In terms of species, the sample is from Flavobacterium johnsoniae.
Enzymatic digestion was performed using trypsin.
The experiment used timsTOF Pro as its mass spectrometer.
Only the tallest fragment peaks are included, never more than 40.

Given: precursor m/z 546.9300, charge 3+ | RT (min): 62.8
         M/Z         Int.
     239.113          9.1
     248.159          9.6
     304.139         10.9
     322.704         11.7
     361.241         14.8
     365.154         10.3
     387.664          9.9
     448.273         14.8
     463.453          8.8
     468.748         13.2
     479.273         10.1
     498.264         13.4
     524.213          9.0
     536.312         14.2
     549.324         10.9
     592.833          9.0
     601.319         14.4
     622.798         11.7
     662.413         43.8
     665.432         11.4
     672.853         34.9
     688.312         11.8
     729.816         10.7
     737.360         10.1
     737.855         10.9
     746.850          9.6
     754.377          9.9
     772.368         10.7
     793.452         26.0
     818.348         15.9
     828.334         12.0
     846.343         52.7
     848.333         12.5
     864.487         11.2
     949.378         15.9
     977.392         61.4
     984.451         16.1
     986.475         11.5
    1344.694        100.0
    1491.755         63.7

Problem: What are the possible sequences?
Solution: FMEHETAMLTSLTK (90%)

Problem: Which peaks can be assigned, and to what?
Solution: y2 (248.159), y6-H2O(2+) (322.704), y3 (361.241), y4 (448.273), y5 (549.324), y6 (662.413), y13-H2O(2+) (737.360), y13-NH3(2+) (737.855), b13(2+) (746.850), y7 (793.452), a7 (818.348), b7-H2O (828.334), b7 (846.343), y8 (864.487), b8 (977.392)